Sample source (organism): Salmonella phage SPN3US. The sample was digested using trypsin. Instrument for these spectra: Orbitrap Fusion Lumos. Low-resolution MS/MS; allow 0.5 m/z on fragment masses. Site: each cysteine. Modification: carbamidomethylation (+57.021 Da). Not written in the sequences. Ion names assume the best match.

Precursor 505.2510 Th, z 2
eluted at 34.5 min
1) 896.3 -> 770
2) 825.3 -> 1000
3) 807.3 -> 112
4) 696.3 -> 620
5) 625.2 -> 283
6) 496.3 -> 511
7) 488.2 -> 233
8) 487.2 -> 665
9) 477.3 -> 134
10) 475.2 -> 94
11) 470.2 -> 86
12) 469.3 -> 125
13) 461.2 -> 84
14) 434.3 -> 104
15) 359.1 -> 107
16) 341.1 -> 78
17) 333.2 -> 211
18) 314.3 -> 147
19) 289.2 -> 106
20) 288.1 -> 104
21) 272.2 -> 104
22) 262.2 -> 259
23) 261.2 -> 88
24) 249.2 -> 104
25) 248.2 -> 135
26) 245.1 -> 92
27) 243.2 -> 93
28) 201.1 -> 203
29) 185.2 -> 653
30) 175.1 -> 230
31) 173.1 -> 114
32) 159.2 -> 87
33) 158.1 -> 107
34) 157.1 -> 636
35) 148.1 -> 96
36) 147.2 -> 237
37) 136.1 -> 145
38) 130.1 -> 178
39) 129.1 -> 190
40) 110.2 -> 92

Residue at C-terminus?
Arginine, i.e. R.

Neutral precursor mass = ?
With 1.00728 as the proton mass, (m/z − 1.00728) × 2 = 1008.487 Da.

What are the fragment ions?
136.1 imm. Y, 157.1 a2, 175.1 y1, 185.2 b2, 245.1 y2-NH3, 262.2 y2, 314.3 b3, 333.2 y3, 625.2 y5, 696.3 y6, 825.3 y7, 896.3 y8

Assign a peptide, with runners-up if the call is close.
IAEAEYASR
Match probability: 99%
Alternatives: none found

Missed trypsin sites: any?
There are none.

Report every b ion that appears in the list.
b2 and b3.

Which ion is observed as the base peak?
The peak at m/z 825.3 is the ion y7, which here means the last 7 residues (EAEYASR), charge 1+.

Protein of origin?
Putative DNA-directed RNA polymerase beta' subunit (SPN3US_0035, G5DEC8), residues 250 to 258.